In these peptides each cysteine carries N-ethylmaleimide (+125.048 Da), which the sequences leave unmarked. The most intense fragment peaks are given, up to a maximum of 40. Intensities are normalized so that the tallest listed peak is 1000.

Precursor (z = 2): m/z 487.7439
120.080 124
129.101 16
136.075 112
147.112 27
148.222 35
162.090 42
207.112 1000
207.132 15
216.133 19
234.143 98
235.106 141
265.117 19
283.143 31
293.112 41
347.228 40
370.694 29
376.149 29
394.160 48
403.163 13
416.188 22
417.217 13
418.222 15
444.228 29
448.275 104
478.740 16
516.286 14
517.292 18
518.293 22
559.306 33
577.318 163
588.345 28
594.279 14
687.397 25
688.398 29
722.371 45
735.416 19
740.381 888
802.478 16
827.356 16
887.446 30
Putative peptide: SFYETLSK 0.99
Modified residues: none
Molecular formula: C45H67N9O15
Theoretical neutral mass: 973.4757 Da
Explained intensity: 89%
Backbone bonds with an ion: 7 of 7
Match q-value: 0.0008
Residues the ladder does not order: none
Annotated peaks:
120.080 124 [imm F]
129.101 16 [y1-H2O]
136.075 112 [imm Y]
147.112 27 [y1]
148.222 35 [?]
162.090 42 [?]
207.112 1000 [a2]
207.132 15 [?]
216.133 19 [y2-H2O]
234.143 98 [y2]
235.106 141 [b2]
265.117 19 [int YE-CO]
283.143 31 [?]
293.112 41 [int YE]
347.228 40 [y3]
370.694 29 [y6 2+]
376.149 29 [int YET-H2O]
394.160 48 [int YET]
403.163 13 [?]
416.188 22 [?]
417.217 13 [?]
418.222 15 [?]
444.228 29 [y7 2+]
448.275 104 [y4]
478.740 16 [p-H2O 2+]
516.286 14 [?]
517.292 18 [?]
518.293 22 [?]
559.306 33 [y5-H2O]
577.318 163 [y5]
588.345 28 [?]
594.279 14 [?]
687.397 25 [?]
688.398 29 [?]
722.371 45 [y6-H2O]
735.416 19 [?]
740.381 888 [y6]
802.478 16 [?]
827.356 16 [?]
887.446 30 [y7]

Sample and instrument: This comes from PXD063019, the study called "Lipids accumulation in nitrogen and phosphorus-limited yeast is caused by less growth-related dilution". Species listed for the study: Yarrowia lipolytica and Rhodotorula toruloides. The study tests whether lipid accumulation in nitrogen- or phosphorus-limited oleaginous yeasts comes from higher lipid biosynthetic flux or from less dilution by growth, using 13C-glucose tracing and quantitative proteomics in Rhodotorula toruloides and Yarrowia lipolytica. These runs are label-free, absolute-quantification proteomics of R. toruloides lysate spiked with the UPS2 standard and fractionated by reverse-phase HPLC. The sample: strain: IFO0880; material: cells; method: label-free data-dependent acquisition, Orbitrap Fusion Lumos. The peptides come from proteins digested with trypsin. Fragmentation technique: HCD.